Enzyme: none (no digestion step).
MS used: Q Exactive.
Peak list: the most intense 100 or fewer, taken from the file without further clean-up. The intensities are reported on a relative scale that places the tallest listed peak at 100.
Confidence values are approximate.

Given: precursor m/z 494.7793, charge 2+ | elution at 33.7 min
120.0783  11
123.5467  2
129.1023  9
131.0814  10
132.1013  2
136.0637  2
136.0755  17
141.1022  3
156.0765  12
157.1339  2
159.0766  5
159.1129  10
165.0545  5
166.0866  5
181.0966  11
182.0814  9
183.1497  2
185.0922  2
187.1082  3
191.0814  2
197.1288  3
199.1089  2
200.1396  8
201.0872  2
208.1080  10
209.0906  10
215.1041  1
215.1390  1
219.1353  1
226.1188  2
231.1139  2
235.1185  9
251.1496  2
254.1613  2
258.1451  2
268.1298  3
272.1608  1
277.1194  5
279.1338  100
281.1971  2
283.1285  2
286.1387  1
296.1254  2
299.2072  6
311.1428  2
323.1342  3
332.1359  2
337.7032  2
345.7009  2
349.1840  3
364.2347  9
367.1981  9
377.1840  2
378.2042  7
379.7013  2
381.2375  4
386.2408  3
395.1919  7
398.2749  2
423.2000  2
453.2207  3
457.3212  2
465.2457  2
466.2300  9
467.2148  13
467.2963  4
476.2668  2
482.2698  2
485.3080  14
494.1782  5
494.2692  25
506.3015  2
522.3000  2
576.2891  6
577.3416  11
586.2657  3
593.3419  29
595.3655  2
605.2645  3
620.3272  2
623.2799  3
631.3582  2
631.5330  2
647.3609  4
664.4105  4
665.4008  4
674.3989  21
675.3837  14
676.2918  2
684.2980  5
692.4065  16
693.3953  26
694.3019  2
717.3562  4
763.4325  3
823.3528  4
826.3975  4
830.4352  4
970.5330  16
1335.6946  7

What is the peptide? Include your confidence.
1) QPSVAKVPY [confident, 99%]

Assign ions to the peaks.
imm. Y at 136.0755, int. SV-CO at 159.1129, y1 at 182.0814, int. PS at 185.0922, int. SV at 187.1082, int. VP at 197.1288, int. AK at 200.1396, b2-H2O at 208.1080, b2-NH3 at 209.0906, b2 at 226.1188, int. SVA at 258.1451, y2 at 279.1338, b3-NH3 at 296.1254, int. VAK at 299.2072, y3 at 378.2042, int. SVAK at 386.2408, b4-NH3 at 395.1919, int. VAKV at 398.2749, b5-H2O at 465.2457, b5-NH3 at 466.2300, y4 at 506.3015, y5 at 577.3416, b6-H2O at 593.3419, b7-H2O at 692.4065, b7-NH3 at 693.3953, y7 at 763.4325

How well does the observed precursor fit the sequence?
+5.2 ppm, based on a calculated m/z of 494.7767.